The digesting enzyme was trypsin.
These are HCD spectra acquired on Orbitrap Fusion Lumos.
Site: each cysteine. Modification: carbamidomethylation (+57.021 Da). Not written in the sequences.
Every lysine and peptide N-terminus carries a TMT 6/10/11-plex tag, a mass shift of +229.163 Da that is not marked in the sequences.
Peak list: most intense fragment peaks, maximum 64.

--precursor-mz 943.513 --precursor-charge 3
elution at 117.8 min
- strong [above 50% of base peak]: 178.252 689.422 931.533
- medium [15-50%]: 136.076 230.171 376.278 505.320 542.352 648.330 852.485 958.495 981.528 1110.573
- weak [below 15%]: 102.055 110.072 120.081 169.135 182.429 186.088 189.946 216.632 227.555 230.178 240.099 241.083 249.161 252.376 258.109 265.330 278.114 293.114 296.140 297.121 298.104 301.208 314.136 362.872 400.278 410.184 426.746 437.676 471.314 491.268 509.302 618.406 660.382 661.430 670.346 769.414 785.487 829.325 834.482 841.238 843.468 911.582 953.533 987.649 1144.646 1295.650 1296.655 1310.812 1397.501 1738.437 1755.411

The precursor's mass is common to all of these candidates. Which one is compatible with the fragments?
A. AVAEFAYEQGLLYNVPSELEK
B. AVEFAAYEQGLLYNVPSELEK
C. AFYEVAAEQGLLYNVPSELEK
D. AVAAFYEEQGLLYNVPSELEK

It's D: AVAAFYEEQGLLYNVPSELEK. b and y ions that find a matching peak: 12 for A, 11 for B, 10 for C and 15 for D.

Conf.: confident, 99%
Interpreted peaks:
E immonium: 102.055
F immonium: 120.081
Y immonium: 136.076
internal QG: 186.088
tag ion: 230.171
internal EQ-H2O: 240.099
internal EQ: 258.109
internal YN: 278.114
internal YE: 293.114
b1: 301.208
internal PSE: 314.136
y1: 376.278
b2: 400.278
b3: 471.314
y2: 505.320
b4: 542.352
y3: 618.406
a5: 661.430
b5: 689.422
y5: 834.482
b6: 852.485
y6: 931.533
a7: 953.533
b7: 981.528
b8: 1110.573
y8: 1144.646
b10: 1295.650
b10+i: 1296.655